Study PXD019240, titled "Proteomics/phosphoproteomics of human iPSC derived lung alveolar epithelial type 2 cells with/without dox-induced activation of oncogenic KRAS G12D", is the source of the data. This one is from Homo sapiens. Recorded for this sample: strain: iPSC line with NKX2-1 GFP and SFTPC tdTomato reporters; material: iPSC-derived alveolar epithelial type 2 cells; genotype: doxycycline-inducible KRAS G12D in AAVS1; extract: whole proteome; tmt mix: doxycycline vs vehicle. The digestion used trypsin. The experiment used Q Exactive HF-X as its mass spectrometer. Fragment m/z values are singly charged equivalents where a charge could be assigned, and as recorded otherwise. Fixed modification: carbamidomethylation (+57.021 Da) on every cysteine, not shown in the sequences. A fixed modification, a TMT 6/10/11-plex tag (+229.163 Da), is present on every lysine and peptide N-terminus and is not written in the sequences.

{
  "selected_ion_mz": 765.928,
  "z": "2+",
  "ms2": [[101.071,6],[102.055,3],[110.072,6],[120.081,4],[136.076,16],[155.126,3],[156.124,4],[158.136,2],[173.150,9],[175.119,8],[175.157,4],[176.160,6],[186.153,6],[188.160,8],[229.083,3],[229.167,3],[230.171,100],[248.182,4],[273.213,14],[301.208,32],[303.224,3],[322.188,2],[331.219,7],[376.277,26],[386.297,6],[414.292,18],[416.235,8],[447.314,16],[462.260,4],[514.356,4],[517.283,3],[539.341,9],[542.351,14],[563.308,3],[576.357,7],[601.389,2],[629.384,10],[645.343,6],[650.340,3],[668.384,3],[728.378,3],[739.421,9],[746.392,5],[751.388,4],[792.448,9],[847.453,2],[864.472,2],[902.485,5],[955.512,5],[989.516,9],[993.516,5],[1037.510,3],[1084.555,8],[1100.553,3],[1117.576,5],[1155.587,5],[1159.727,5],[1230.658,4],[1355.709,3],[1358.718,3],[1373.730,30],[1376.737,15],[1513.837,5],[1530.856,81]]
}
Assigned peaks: imm Q at 101.071, imm E at 102.055, imm Y at 136.076, whole tag at 230.171, a1 at 273.213, b1 at 301.208, y1 at 376.277, a2 at 386.297, b2 at 414.292, y2 at 447.314, a3 at 514.356, b3 at 542.351, y3 at 576.357, a4 at 601.389, b4 at 629.384, y4 at 739.421, b5 at 792.448, y5 at 902.485, b6 at 955.512, y6 at 989.516, b7 at 1084.555, y7-NH3 at 1100.553, y7 at 1117.576, b8 at 1155.587, y8 at 1230.658, precursor at 1530.856
Match: ALQSYYEAK
Probability: 90%
Modified residues: only the fixed ones
Calculated monoisotopic mass: 1529.8495 Da
Bonds covered: 8 of 8
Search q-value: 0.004
Stretches of unproven order: none